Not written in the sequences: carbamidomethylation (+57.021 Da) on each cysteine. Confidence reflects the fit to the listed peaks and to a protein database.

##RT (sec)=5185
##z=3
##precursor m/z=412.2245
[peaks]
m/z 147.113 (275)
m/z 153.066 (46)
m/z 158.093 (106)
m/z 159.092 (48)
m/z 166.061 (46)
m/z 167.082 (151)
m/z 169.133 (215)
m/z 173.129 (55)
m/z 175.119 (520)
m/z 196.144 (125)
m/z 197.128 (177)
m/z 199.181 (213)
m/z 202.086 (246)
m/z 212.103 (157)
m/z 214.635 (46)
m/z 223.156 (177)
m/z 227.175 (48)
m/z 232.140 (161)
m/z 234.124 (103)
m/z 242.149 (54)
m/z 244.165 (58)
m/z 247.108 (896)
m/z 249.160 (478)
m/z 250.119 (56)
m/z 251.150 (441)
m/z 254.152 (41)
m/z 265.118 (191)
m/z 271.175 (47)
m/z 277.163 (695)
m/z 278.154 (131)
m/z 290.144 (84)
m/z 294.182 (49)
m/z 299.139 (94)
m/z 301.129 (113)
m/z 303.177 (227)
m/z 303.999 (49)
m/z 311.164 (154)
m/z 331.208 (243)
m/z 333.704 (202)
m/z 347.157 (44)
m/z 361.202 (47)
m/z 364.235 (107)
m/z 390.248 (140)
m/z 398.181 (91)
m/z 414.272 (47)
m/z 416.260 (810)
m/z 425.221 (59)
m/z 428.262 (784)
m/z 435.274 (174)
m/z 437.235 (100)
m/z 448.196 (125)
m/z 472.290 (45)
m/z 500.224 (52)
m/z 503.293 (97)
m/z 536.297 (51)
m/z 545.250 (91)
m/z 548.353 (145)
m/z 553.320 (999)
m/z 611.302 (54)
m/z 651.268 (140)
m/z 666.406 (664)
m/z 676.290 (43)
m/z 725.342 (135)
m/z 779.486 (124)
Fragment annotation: 175.119 y1+ +R, 303.177 y2+ +Q, 416.260 y3+ +L, 553.320 y4+ +H, 277.163 y4++, 666.406 y5+ +L, 333.704 y5++, 779.486 y6+ +L, 390.248 y6++, 158.093 y1-NH3+, 536.297 y4-NH3+, 265.118 a2+, 364.235 int. LLH
Best candidate: EYYLLHLQR
Chance of being right: 99%
Runners-up: n/a
Modified residues: none | Calculated monoisotopic mass: 1233.6506 Da | Precursor error: +0.9 ppm | Intensity explained: 39% | Cleavages seen: 6 of 8 | Observed mass: 1233.652 Da

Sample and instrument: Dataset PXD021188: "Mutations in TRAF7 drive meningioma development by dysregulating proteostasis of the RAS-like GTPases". The material is from Homo sapiens. The study asks how loss of the E3 ubiquitin ligase TRAF7, mutated in meningioma, rewires the proteome of primary meningeal cells. These shotgun proteome runs likely compare TRAF7 knockdown (shTRAF7) with GFP control knockdown (shGFP), in triplicate. Proteolysis was carried out with trypsin. Acquisition was done on Q Exactive HF.